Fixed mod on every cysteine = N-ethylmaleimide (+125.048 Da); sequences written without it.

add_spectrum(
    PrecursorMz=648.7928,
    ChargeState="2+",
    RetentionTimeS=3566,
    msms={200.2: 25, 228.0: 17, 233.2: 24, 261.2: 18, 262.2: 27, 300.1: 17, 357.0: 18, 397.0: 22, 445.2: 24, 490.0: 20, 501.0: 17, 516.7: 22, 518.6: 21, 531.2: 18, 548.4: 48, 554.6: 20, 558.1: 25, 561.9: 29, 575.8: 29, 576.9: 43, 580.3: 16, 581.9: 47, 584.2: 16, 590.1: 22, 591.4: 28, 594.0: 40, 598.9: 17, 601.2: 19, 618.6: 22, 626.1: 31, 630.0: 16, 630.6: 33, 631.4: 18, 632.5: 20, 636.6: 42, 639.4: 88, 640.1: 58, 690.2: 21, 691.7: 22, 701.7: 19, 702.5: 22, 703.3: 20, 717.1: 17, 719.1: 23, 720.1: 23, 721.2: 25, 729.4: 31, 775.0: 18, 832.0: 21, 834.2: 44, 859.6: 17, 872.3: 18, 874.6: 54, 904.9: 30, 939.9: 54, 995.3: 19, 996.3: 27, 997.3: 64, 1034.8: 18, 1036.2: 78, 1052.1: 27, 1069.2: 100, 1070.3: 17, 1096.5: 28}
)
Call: NLESYLSCDK
Chance of being right: 99%
Modified residues: only the fixed ones | Formula: C55H85N13O21S | Calculated mass: 1295.5704 Da | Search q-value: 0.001
Peak identities:
- 1069.2: y8
- 639.4: precursor-H2O 2+
- 939.9: y7
- 576.9: y4
- 590.1: b5-NH3
- 690.2: y5
- 490.0: y3
- 357.0: b3
- 228.0: b2
- 1070.3: y8 M+1

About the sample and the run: Proteolysis: trypsin. Note that the data were acquired on Orbitrap Fusion Lumos with CID fragmentation. Fragments were measured at unit resolution, so match them within 0.5 m/z.